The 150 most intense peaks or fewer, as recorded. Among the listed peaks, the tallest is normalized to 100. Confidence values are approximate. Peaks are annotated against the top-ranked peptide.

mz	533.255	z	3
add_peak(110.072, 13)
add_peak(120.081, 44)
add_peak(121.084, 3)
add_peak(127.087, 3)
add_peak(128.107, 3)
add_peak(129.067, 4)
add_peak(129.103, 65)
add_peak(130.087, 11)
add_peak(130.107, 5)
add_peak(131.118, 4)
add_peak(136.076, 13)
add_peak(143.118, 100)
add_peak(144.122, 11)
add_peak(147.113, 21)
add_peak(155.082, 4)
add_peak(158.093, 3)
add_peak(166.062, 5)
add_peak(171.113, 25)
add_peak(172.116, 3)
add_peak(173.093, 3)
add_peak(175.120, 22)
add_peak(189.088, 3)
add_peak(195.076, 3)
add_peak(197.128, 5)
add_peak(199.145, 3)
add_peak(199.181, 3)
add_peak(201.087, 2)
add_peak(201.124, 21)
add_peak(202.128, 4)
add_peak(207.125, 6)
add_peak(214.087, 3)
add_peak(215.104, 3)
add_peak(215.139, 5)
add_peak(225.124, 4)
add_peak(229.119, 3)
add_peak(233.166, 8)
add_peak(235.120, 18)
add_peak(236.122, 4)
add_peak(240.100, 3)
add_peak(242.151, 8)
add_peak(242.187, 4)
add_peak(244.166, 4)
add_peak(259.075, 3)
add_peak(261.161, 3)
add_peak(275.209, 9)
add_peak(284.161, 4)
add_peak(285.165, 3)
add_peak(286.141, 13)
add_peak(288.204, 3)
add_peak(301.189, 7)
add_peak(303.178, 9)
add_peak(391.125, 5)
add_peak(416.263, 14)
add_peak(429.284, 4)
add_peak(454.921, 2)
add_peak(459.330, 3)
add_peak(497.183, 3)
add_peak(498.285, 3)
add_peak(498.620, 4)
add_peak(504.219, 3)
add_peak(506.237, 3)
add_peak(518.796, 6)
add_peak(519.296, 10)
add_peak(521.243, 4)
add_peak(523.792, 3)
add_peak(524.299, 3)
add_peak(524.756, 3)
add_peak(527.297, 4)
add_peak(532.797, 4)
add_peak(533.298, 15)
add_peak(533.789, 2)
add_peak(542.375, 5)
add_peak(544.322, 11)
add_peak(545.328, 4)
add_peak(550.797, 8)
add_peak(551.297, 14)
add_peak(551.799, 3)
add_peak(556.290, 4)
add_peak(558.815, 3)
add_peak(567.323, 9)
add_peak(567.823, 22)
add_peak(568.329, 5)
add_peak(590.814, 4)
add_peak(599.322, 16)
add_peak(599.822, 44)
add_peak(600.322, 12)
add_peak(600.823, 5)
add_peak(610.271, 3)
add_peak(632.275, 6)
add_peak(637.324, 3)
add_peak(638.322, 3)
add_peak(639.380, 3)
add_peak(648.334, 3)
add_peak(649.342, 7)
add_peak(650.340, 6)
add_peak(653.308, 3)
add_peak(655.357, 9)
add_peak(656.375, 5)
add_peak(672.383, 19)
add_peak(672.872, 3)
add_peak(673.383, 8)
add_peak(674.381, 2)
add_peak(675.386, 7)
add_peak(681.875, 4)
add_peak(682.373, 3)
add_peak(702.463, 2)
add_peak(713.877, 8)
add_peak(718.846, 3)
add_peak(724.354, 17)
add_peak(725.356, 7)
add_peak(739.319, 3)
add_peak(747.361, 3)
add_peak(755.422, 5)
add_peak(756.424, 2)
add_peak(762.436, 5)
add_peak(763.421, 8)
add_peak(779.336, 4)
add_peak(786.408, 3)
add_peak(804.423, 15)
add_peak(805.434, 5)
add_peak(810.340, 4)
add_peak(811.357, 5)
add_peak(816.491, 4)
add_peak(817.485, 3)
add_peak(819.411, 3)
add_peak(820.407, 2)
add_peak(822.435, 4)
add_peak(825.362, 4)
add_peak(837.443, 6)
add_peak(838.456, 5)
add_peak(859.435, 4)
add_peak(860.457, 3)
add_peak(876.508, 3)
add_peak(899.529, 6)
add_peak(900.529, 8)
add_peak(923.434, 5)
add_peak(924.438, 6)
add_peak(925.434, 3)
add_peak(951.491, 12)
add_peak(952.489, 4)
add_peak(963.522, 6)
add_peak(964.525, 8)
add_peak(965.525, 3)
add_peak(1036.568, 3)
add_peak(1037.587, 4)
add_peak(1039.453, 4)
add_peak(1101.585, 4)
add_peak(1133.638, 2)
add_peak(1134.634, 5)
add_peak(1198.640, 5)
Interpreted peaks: 175.12 is y1; 303.18 is y2; 416.26 is y3; 544.32 is y4; 672.38 is y5; 819.41 is y6; 242.15 is b2; 504.22 is b4; 632.28 is b5; 779.34 is b6; 158.09 is y1-NH3; 527.30 is y4-NH3; 655.36 is y5-NH3; 755.42 is y6-CH4SO; 225.12 is b2-NH3; 120.08 is imm. F; 121.08 is imm. F isotope; 545.33 is y4 isotope; 673.38 is y5 isotope; 674.38 is y5 2nd isotope; 756.42 is y6-CH4SO isotope; 820.41 is y6 isotope
Peptide call: IQM[Oxidation]DQFM[Oxidation]QQLQR (confidence 0.99)
Calculated monoisotopic mass: 1596.7388 Da; Cleavages seen: 9 of 11; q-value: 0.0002; Protein's organism: Homo sapiens; Precursor neutral mass: 1596.743 Da; Stretches of unproven order: I1-Q2, M3-D4

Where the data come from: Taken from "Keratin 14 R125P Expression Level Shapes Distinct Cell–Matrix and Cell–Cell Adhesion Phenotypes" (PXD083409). Organism of origin: Homo sapiens. Sample conditions: material: integrin adhesion complexes from keratinocytes; time: 72 h culture; extract: DTBP-crosslinked integrin adhesion complex isolation, in-gel trypsin digestion. Proteins were digested with trypsin. Instrument: Q Exactive HF.